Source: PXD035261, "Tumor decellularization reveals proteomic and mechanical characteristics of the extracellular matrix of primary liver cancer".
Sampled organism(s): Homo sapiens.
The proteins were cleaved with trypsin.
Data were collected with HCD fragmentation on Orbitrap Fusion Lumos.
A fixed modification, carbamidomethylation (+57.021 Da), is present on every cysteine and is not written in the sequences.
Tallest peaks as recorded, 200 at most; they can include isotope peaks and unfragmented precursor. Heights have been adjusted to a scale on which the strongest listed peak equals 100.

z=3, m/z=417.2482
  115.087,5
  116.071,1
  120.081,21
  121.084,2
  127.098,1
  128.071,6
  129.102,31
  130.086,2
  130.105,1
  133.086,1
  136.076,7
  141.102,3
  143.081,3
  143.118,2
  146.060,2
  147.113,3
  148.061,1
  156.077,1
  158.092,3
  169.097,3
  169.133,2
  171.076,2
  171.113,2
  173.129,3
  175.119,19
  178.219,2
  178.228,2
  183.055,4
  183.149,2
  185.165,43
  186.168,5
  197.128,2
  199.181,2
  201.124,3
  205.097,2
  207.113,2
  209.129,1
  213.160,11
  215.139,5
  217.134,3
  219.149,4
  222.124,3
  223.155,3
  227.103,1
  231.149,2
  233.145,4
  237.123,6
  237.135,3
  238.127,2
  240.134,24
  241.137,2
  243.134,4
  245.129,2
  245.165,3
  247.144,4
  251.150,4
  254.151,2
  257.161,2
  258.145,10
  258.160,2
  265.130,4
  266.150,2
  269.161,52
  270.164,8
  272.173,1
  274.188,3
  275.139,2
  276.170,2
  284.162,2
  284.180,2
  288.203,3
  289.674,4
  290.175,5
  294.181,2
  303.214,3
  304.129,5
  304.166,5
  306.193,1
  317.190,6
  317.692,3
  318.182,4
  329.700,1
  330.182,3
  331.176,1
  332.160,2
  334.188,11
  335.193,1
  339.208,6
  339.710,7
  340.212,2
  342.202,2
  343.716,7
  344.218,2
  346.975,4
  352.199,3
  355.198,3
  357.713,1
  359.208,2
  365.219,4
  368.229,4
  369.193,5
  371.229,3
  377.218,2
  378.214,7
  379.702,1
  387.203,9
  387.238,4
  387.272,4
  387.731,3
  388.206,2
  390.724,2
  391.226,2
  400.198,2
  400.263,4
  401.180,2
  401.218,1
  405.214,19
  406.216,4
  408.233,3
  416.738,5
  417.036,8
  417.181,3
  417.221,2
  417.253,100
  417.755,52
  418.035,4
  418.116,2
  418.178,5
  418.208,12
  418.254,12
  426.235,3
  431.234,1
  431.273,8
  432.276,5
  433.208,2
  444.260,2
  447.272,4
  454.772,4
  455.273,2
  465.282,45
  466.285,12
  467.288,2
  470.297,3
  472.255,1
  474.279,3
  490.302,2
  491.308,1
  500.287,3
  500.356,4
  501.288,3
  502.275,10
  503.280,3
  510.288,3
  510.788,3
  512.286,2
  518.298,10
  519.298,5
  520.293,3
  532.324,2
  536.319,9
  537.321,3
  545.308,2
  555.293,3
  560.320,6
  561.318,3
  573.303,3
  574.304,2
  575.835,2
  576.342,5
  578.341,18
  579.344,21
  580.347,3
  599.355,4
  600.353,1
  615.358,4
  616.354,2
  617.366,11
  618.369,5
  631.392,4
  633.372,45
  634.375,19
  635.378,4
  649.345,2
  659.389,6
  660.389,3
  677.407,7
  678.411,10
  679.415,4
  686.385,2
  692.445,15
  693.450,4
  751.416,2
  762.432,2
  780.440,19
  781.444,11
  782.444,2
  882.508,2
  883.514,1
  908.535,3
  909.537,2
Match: VIEKFPAPVHI [99%]
Modifications: none
Formula: C61H96N14O14
Monoisotopic mass: 1248.7230 Da
Precursor mass error: -0.2 ppm
Matched intensity: 39%
Cleavages seen: 9 of 10
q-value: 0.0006
Neutral mass: 1248.723 Da
Termini: one end was not made by the enzyme
Residues the ladder does not order: H10-I11
Peak annotations: 269.16 (y2), 633.37 (y6), 465.28 (y4), 185.17 (a2), 120.08 (imm. F), 405.21 (int. EKF), 634.38 (y6 M+1), 780.44 (y7), 466.29 (y4 M+1), 213.16 (b2), 334.19 (int. PVH), 617.37 (b5), 781.44 (y7 M+1), 502.28 (int. PAPVH), 518.30 (int. IEKF), 536.32 (y5), 387.20 (int. EKF-H2O), 270.16 (y2 M+1), 317.19 (y6²⁺), 618.37 (b5 M+1), 186.17 (a2 M+1), 519.30 (int. IEKF M+1), 635.38 (y6 M+2), 368.23 (y3), 233.15 (y4²⁺), 406.22 (int. EKF M+1), 251.15 (y2-H2O), 447.27 (y4-H2O), 454.77 (y8²⁺), 599.36 (b5-H2O), 365.22 (int. PAPV), 908.54 (y8), 371.23 (int. IEK), 470.30 (b4), 537.32 (y5 M+1), 510.79 (y9-H2O²⁺ M+1), 317.69 (y6²⁺ M+1), 503.28 (int. PAPVH M+1), 510.29 (y9-H2O²⁺), 909.54 (y8 M+1), 455.27 (y8²⁺ M+1), 390.72 (y7²⁺), 782.44 (y7 M+2), 882.51 (b8), 342.20 (b3), 121.08 (imm. F M+1), 467.29 (y4 M+2), 575.84 (y10²⁺), 266.15 (int. PAP), 391.23 (y7²⁺ M+1), 444.26 (int. KFPA), 335.19 (int. PVH M+1), 883.51 (b8 M+1), 600.35 (b5-H2O M+1), 357.71 (b6²⁺)